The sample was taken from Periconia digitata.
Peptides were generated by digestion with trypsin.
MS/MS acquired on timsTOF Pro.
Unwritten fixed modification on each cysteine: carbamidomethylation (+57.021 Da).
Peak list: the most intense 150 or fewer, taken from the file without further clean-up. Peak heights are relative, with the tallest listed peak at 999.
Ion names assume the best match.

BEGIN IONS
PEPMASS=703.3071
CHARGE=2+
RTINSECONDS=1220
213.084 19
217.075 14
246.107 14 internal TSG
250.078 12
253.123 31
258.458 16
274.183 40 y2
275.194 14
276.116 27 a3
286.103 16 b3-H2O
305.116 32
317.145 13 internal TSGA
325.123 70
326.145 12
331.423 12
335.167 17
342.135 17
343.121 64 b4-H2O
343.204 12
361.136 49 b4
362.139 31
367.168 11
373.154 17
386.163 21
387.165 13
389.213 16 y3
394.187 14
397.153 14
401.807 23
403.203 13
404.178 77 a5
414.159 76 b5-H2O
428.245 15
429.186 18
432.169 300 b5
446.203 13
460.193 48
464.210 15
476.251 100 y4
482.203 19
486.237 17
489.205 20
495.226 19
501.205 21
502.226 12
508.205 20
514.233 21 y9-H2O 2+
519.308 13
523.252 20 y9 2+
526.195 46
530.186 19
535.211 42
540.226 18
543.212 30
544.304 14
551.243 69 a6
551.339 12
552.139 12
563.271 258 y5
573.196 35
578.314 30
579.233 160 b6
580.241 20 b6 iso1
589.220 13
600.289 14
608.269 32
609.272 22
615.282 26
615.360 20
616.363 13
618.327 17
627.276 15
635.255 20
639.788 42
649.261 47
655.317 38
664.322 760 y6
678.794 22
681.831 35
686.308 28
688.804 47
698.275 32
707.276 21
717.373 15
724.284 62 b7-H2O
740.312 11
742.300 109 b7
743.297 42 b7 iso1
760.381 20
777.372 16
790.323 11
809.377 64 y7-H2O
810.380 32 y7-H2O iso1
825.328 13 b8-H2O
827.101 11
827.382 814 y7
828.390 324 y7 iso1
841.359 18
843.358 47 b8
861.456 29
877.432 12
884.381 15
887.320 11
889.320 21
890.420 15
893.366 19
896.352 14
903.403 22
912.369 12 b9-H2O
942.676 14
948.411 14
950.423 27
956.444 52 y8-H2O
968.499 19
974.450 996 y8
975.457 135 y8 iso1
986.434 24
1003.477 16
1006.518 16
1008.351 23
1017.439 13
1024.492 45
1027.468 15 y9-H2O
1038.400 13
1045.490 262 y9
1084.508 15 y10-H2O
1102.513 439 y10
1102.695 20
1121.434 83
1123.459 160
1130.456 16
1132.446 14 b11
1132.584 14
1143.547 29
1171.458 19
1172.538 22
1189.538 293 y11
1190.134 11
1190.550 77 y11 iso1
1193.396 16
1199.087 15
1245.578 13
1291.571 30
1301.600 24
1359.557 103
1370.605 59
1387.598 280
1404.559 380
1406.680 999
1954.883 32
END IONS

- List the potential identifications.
  #1 DTSGAFYTSSDVR: 99%

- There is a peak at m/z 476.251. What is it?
  It is y4 at m/z 476.251: the last 4 residues (SDVR), charge 1+.